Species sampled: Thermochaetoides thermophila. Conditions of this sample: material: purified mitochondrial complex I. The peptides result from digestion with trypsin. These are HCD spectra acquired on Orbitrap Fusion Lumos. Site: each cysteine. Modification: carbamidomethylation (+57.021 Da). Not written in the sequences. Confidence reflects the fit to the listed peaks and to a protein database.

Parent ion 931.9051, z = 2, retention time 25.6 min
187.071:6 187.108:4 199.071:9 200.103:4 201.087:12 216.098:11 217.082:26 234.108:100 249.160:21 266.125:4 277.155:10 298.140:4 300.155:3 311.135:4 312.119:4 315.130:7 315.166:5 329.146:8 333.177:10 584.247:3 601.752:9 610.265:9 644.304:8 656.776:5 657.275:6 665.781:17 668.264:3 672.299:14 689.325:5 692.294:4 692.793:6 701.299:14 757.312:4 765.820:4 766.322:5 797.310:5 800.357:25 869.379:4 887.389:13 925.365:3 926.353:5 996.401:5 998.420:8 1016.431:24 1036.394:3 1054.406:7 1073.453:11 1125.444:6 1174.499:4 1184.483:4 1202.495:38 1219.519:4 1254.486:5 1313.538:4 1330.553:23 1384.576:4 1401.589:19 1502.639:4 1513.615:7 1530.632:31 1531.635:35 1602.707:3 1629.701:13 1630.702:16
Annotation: 234.108 = y2, 333.177 = y3, 277.155 = b2, 672.299 = b5, 800.357 = b6, 887.389 = b7, 1016.431 = b8, 1073.453 = b9, 1202.495 = b10, 601.752 = b10++, 1330.553 = b11, 665.781 = b11++, 1401.589 = b12, 701.299 = b12++, 1530.632 = b13, 765.820 = b13++, 1629.701 = b14, 216.098 = y2-H2O, 217.082 = y2-NH3, 315.166 = y3-H2O, 869.379 = b7-H2O, 998.420 = b8-H2O, 1184.483 = b10-H2O, 1313.538 = b11-NH3, 656.776 = b11-H2O++, 1384.576 = b12-NH3, 692.294 = b12-H2O++, 1513.615 = b13-NH3, 757.312 = b13-NH3++, 249.160 = a2, 644.304 = a5, 1174.499 = a10, 1502.639 = a13, 187.071 = internal EG, 187.108 = internal VS, 200.103 = internal QA, 201.087 = internal AE, 266.125 = internal HQ, 300.155 = internal AEV, 311.135 = internal EQA-H2O, 315.130 = internal GEQ, 329.146 = internal EQA, 657.275 = b11-H2O++ isotope, 692.793 = b12-H2O++ isotope, 766.322 = b13++ isotope, 1531.635 = b13 isotope, 1630.702 = b14 isotope
Matches:
  YLEEHQSEGEQAEVSQ | 99%
Formula: C77H115N21O33 | Calculated monoisotopic mass: 1861.7966 Da | Precursor error: -0.5 ppm | Explained intensity: 88% | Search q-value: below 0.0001 | Taxon: Chaetomium thermophilum | Precursor neutral mass: 1861.796 Da | Order taken from the database: Y1-L2, E3-H5, S15-Q16